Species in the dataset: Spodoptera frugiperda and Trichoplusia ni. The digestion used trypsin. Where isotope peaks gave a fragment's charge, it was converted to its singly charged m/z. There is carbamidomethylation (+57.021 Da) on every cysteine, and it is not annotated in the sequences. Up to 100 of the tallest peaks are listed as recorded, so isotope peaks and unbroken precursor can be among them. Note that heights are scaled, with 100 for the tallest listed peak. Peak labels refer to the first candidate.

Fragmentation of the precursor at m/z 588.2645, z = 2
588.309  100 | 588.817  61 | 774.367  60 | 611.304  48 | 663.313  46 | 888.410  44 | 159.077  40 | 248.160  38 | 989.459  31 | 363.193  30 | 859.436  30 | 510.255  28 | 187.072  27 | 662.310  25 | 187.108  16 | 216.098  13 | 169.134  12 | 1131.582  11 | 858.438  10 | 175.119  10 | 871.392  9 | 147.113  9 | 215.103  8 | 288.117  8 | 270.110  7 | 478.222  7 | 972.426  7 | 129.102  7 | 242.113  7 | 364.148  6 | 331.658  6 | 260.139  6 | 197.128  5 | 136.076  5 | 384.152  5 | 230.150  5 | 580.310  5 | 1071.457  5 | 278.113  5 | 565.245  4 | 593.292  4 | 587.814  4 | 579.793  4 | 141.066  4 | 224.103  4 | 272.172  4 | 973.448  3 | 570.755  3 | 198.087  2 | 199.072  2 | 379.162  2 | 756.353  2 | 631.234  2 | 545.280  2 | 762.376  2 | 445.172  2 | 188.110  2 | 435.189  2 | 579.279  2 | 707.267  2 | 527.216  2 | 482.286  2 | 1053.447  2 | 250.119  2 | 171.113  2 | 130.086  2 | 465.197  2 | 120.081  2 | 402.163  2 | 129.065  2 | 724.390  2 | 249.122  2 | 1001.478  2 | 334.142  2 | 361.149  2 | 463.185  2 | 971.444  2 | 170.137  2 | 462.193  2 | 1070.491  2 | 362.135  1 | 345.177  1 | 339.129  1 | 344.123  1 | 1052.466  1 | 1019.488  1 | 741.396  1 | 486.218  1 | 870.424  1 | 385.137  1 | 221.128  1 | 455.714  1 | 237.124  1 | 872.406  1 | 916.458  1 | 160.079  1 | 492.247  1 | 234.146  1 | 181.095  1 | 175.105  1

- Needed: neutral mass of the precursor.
  Computed: 1174.514 Da. Method: (m/z − 1.00728) × 2.

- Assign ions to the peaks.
  147.113 is y1+, 248.160 is y2+, 510.255 is y4+, 611.304 is y5+, 774.367 is y6+, 888.410 is y7+, 989.459 is y8+, 187.072 is b2+, 288.117 is b3+, 402.163 is b4+, 129.102 is y1-H2O+, 130.086 is y1-NH3+, 230.150 is y2-H2O+, 345.177 is y3-H2O+, 492.247 is y4-H2O+, 593.292 is y5-H2O+, 756.353 is y6-H2O+, 871.392 is y7-NH3+, 971.444 is y8-H2O+, 972.426 is y8-NH3+, 270.110 is b3-H2O+, 384.152 is b4-H2O+, 385.137 is b4-NH3+, 159.077 is a2+, 198.087 is internal-TN-H2O, 216.098 is internal-TN, 221.128 is internal-TF-CO, 249.122 is internal-TF, 250.119 is internal-NY-CO, 278.113 is internal-NY, 361.149 is internal-TNY-H2O, 364.148 is internal-TFD, 379.162 is internal-TNY, 465.197 is internal-TFDT, 527.216 is internal-YTFD, 120.081 is Imm-F, 136.076 is Imm-Y, 160.079 is a2+ M+1

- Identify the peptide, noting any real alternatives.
  DATNYTFDTK (99%)

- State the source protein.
  DNA-directed RNA polymerase subunit (LOC113498815, A0A7E5W2L6, Trichoplusia ni), residues 1449 to 1458.

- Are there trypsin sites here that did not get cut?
  There are none.

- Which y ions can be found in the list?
  y1, y2, y4, y5, y6, y7 and y8.

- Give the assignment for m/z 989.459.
  m/z 989.459 is due to y8+, that is, the last 8 residues (TNYTFDTK), charge 1+.